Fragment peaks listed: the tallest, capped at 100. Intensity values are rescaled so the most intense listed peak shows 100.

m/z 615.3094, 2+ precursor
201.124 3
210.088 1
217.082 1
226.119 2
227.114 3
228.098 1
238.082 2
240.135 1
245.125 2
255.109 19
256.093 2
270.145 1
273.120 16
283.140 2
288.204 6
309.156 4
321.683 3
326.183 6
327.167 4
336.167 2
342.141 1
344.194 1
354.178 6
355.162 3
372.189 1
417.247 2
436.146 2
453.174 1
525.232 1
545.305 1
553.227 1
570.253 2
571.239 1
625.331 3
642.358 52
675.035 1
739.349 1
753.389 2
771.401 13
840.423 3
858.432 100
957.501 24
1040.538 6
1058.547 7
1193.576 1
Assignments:
mz,ion
288.204,y2
417.247,y3
545.305,y4
642.358,y5
321.683,y5++
771.401,y6
858.432,y7
957.501,y8
1058.547,y9
273.120,b3
372.189,b4
625.331,y5-NH3
753.389,y6-H2O
840.423,y7-H2O
1040.538,y9-H2O
255.109,b3-H2O
256.093,b3-NH3
354.178,b4-H2O
355.162,b4-NH3
570.253,b6-H2O
571.239,b6-NH3
245.125,a3
344.194,a4
201.124,int. TV
217.082,int. SE
226.119,int. PQ
Suggested sequence: GNTVSEPQEIR (confidence 0.99)
Mods: none | Intensity explained: 88% | Bond coverage: 8 of 10 | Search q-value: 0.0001 | Protein match: Protein SPA2 (SPA2, P23201) | Order not shown by the fragments: G1-N2, I10-R11

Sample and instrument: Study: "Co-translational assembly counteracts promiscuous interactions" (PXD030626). Organism(s): Saccharomyces cerevisiae. Sample conditions: material: affinity pull-down eluate. Digestion enzyme: trypsin. The experiment used Orbitrap Fusion Lumos as its mass spectrometer. Where isotope peaks gave a fragment's charge, it was converted to its singly charged m/z.